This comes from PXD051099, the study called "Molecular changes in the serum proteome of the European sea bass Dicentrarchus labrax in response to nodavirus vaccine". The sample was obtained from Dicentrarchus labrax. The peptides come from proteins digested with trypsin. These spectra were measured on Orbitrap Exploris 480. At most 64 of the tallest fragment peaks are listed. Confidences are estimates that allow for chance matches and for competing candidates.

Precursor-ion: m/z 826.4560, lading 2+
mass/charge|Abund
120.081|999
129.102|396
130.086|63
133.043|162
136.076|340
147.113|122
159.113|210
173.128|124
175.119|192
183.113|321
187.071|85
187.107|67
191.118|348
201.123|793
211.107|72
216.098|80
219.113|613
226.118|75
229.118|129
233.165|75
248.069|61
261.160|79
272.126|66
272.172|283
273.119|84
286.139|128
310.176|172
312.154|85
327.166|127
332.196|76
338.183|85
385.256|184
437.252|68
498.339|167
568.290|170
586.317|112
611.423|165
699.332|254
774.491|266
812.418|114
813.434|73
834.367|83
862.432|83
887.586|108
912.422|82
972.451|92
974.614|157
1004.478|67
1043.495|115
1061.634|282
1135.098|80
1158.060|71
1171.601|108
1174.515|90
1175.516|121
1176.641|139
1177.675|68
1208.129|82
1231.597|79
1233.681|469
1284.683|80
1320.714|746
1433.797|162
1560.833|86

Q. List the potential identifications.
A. FALSGDSSLYILLPR
Confidence in the match: confident
Also possible: nothing close

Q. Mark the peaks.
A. immonium F at 120.081 | immonium Y at 136.076 | internal-LS-CO at 173.128 | y(1) at 175.119 | internal-LS-H2O at 183.113 | a(2) at 191.118 | internal-LS at 201.123 | b(2) at 219.113 | y(2) at 272.172 | b(3) at 332.196 | y(3) at 385.256 | y(4) at 498.339 | y(5) at 611.423 | y(6) at 774.491 | y(9) at 1061.634 | y(11) at 1233.681 | y(12) at 1320.714 | y(13) at 1433.797

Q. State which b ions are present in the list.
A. b2 and b3.